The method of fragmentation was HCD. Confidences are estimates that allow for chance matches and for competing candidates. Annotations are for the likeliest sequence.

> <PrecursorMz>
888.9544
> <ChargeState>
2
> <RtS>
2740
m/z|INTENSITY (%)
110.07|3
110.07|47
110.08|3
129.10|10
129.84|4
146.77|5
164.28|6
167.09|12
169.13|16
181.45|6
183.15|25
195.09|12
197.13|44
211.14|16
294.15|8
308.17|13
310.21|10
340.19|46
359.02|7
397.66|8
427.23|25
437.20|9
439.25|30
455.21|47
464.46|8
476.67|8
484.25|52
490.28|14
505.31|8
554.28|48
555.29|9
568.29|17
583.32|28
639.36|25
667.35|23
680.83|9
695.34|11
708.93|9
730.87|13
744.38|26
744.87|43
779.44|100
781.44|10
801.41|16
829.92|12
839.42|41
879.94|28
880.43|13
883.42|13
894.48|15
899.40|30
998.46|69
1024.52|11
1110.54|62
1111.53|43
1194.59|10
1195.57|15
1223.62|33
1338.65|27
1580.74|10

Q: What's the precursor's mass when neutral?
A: From (m/z − 1.00728) × 2 we get 1775.894 Da.

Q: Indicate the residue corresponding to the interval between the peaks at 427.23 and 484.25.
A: The observed gap, 57.02, agrees with the residue mass of glycine (G), 57.02.

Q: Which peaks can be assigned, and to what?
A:
110.07	H immonium
167.09	int. GH-CO
169.13	a2
183.15	int. PL-CO
195.09	int. GH
197.13	b2
211.14	int. PL
294.15	int. VGH
308.17	int. GHL
310.21	b3
340.19	int. PLE
427.23	y4
439.25	b4
455.21	int. PLED
484.25	y5
490.28	int. PVVGH
554.28	b5
568.29	int. PLEDL
583.32	y6
667.35	b6
744.38	b14++
744.87	b14++ iso1
779.44	y8
839.42	y16++
879.94	precursor-H2O++
880.43	precursor-NH3++
883.42	b8
894.48	y9
998.46	b9
1110.54	y11
1194.59	b11
1223.62	y12
1338.65	y13

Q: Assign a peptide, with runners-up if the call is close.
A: VPLEDLSEDPVVGHLGT, near certain, 99%

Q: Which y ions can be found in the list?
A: y4, y5, y6, y8, y9, y11, y12, y13 and y16.

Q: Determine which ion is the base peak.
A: mz=779.44; ion=y8; description=the last 8 residues (PVVGHLGT), charge 1+

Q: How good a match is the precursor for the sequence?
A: With a calculated m/z of 888.9543, the error comes to +0.1 ppm.

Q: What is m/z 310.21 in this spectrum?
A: m/z 310.21 is due to b3, that is, the first 3 residues (VPL), charge 1+.